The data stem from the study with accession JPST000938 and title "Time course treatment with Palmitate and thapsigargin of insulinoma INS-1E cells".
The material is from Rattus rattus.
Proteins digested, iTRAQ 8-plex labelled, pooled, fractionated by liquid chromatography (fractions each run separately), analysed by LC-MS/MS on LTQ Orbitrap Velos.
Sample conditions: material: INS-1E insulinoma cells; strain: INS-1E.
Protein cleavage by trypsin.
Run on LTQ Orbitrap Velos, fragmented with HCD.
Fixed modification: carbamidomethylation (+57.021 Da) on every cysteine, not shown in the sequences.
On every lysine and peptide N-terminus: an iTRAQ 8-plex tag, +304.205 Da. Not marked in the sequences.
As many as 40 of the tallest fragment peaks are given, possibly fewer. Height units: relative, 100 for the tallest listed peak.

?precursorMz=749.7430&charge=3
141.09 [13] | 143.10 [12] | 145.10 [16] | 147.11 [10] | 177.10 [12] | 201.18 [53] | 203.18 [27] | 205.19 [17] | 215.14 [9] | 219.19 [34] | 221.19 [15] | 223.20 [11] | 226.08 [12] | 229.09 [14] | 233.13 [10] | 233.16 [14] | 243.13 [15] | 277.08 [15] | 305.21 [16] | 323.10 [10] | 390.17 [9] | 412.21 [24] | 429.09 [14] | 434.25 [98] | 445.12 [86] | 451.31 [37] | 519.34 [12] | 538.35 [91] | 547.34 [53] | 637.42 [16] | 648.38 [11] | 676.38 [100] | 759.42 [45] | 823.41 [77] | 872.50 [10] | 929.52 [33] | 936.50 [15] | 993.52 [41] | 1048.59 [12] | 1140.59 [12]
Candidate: ELEM[Oxidation]IGFIENNVSK
Match confidence: 99%
PTMs: oxidation on M4
Formula: C85[13C]14H163N23[15N]2O31S
Share of listed intensity explained: 64%
Cleavages seen: 10 of 13
Source protein: Pachytene checkpoint protein 2 homolog (Trip13, Q5XHZ9)
Protein positions: 355-368
Precursor neutral mass: 2246.207 Da
Matched peaks: 215.14 = int(LE-CO) | 229.09 = int(NN) | 243.13 = int(LE) | 277.08 = int(EM[Oxidation]) | 305.21 = intact tag | 390.17 = int(LEM[Oxidation]) | 434.25 = b1 | 451.31 = y1 | 519.34 = a2 | 538.35 = y2 | 547.34 = b2 | 637.42 = y3 | 648.38 = a3 | 676.38 = b3 | 759.42 = b4-CH4SO | 823.41 = b4 | 872.50 = b5-CH4SO | 929.52 = b6-CH4SO | 936.50 = b5 | 993.52 = b6 | 1140.59 = b7